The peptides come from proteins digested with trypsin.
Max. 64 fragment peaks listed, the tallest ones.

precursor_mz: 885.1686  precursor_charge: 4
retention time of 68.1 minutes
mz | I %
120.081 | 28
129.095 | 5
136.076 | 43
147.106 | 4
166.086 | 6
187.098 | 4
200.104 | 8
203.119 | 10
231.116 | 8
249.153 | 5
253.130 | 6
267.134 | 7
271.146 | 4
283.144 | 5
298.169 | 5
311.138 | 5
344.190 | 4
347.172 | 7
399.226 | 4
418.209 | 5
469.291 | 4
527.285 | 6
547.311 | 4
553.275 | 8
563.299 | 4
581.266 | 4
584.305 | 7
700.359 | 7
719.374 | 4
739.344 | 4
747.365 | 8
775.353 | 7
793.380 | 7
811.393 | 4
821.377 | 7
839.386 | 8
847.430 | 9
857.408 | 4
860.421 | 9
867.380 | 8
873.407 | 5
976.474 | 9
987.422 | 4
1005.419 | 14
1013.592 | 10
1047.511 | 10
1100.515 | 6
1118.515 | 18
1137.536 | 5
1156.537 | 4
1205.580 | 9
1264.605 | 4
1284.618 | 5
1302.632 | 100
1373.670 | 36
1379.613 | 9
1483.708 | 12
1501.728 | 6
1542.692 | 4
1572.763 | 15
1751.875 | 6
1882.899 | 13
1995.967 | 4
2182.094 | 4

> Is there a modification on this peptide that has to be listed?
Nope.

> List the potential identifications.
MVLSGEGSDEIFGGYLYFAQAPSAAEFHTESVK
Conf.: 99%

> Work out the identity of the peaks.
| m/z | ion |
|---|---|
| 563.299 | y5 |
| 700.359 | y6 |
| 847.430 | y7 |
| 976.474 | y8 |
| 1047.511 | y9 |
| 1205.580 | y11 |
| 1302.632 | y12 |
| 1373.670 | y13 |
| 1501.728 | y14 |
| 1572.763 | y15 |
| 860.421 | y16²⁺ |
| 1882.899 | y17 |
| 1995.967 | y18 |
| 231.116 | b2 |
| 1005.419 | b10 |
| 1379.613 | b14 |
| 1284.618 | y12-H2O |
| 1483.708 | y14-H2O |
| 203.119 | a2 |
| 200.104 | internal AQ |
| 283.144 | internal YF-CO |
| 311.138 | internal YF |
| 347.172 | internal FAQ |
| 418.209 | internal FAQA |
| 120.081 | immonium F |
| 136.076 | immonium Y |

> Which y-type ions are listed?
y5, y6, y7, y8, y9, y11, y12, y13, y14, y15, y16, y17 and y18.

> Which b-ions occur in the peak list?
b2, b10 and b14.

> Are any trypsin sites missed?
None were missed.

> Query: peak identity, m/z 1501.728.
The ion observed at m/z 1501.728 is y14. It represents the last 14 residues (QAPSAAEFHTESVK), charge 1+.